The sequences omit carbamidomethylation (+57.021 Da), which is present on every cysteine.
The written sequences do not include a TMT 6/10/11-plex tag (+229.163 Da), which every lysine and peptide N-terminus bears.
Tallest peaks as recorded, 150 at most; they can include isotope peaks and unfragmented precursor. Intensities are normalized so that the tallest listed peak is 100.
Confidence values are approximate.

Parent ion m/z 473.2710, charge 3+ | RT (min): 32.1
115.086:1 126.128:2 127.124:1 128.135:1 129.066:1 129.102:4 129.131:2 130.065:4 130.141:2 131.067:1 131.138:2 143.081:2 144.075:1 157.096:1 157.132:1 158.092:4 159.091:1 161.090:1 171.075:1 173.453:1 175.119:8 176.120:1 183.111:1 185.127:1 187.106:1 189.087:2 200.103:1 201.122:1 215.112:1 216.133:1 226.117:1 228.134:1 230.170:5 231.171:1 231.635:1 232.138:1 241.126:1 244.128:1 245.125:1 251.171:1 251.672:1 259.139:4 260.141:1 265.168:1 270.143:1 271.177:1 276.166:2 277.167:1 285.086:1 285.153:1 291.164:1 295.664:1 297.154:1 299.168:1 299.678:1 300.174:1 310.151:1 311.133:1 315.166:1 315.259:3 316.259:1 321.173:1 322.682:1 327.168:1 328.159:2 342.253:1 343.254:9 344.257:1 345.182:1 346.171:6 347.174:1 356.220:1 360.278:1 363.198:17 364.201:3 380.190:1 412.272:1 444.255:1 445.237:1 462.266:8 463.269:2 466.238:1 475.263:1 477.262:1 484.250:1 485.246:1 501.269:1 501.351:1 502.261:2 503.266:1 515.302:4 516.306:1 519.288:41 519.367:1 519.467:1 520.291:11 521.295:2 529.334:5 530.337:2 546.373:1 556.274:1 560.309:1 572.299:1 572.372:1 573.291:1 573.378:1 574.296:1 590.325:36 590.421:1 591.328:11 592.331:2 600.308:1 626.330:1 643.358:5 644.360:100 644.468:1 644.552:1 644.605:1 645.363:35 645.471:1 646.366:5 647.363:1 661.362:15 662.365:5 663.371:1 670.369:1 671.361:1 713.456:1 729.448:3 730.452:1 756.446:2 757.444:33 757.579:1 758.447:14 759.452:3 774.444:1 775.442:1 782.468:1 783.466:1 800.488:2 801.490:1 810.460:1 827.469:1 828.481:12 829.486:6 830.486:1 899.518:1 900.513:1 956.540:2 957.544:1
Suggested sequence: LWDLAAGVSTR 99%
Modified residues: only the fixed ones
Molecular formula: C61[13C]4H105N16[15N]O18
Calculated mass: 1416.7928 Da
Matched intensity: 82%
From protein: Small ribosomal subunit protein RACK1z (RACK1A, O24456)
Measured neutral mass: 1416.791 Da
Residues whose order the peaks leave open: none
Assignments:
| m/z | ion |
|---|---|
| 115.086 | int(AA-CO) |
| 126.128 | reporter ion |
| 127.124 | reporter ion |
| 128.135 | reporter ion |
| 129.066 | int(AG) |
| 129.102 | int(GV-CO) |
| 129.131 | reporter ion |
| 130.141 | reporter ion |
| 131.138 | reporter ion |
| 143.081 | int(AA) |
| 157.096 | int(GV) |
| 157.132 | int(LA-CO) |
| 158.092 | y1-NH3 |
| 159.091 | imm W |
| 161.090 | int(ST-CO) |
| 171.075 | int(ST-H2O) |
| 175.119 | y1 |
| 176.120 | y1 iso1 |
| 185.127 | int(LA) |
| 187.106 | int(VS) |
| 189.087 | int(ST) |
| 200.103 | int(AAG) |
| 226.117 | int(GVS-H2O) |
| 228.134 | int(AGV) |
| 230.170 | cleaved tag |
| 231.171 | cleaved tag iso1 |
| 231.635 | y4 2+ |
| 244.128 | int(GVS) |
| 259.139 | y2-NH3 |
| 260.141 | y2-NH3 iso1 |
| 276.166 | y2 |
| 277.167 | y2 iso1 |
| 295.664 | y6 2+ |
| 315.166 | int(AGVS) |
| 315.259 | a1 |
| 316.259 | a1 iso1 |
| 343.254 | b1 |
| 344.257 | b1 iso1 |
| 346.171 | y3-NH3 |
| 347.174 | y3-NH3 iso1 |
| 363.198 | y3 |
| 364.201 | y3 iso1 |
| 444.255 | y4-H2O |
| 445.237 | y9 2+ |
| 462.266 | y4 |
| 463.269 | y4 iso1 |
| 502.261 | y5-NH3 |
| 503.266 | y5-NH3 iso1 |
| 519.288 | y5 |
| 520.291 | y5 iso1 |
| 521.295 | y5 iso2 |
| 529.334 | b2 |
| 530.337 | b2 iso1 |
| 590.325 | y6 |
| 591.328 | y6 iso1 |
| 592.331 | y6 iso2 |
| 643.358 | y7-H2O |
| 644.360 | b3 |
| 661.362 | y7 |
| 662.365 | y7 iso1 |
| 663.371 | y7 iso2 |
| 729.448 | a4 |
| 730.452 | a4 iso1 |
| 757.444 | b4 |
| 758.447 | b4 iso1 |
| 759.452 | b4 iso2 |
| 774.444 | y8 |
| 775.442 | y8 iso1 |
| 800.488 | a5 |
| 801.490 | a5 iso1 |
| 828.481 | b5 |
| 829.486 | b5 iso1 |
| 830.486 | b5 iso2 |
| 899.518 | b6 |
| 956.540 | b7 |
| 957.544 | b7 iso1 |

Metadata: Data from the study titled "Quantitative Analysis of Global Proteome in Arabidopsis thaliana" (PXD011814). The sample under study is from Arabidopsis thaliana. Sample details: material: seedling. Protein cleavage by trypsin. The instrument in this experiment was Q Exactive; ions were fragmented by HCD.